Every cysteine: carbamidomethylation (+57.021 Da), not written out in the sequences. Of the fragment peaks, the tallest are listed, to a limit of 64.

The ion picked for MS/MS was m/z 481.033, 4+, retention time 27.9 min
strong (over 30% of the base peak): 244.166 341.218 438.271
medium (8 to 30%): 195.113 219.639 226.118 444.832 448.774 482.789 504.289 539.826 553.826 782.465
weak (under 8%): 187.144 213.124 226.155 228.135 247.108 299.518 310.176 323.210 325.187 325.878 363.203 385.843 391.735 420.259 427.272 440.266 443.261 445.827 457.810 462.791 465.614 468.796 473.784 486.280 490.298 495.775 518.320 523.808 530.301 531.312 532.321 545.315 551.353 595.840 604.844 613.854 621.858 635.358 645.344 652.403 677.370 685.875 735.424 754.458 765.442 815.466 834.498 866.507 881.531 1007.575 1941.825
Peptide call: (carb)-TKGRPKAPQVYTIPPPK (about even, 50%); or TK(carb)GRPKAPQVYTIPPPK (less likely, 25%)
The site of the modification is ambiguous.
Peak assignments (best match):
b5^3 195.113
y4^2 219.639
PQ internal 226.118
y2-H2O 226.155
QV internal 228.135
y2 244.166
y3-H2O 323.210
PQV internal 325.187
y3 341.218
b7^2 391.735
y4-H2O 420.259
y4 438.271
b8^2 440.266
b4 486.280
b9-NH3^2 495.775
b9^2 504.289
y14^3 531.312
b10-NH3^2 545.315
y5 551.353
b10^2 553.826
b11^2 635.358
y6 652.403
b12-NH3^2 677.370
b12^2 685.875
b7-NH3 765.442
b7 782.465
y7 815.466
b9 1007.575

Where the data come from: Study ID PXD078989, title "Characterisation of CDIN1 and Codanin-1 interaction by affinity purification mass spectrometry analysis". The sample was obtained from Homo sapiens. Experimental condition: strain: HUDEP-2. Cleaved with trypsin. The instrument in this experiment was Q Exactive; ions were fragmented by HCD.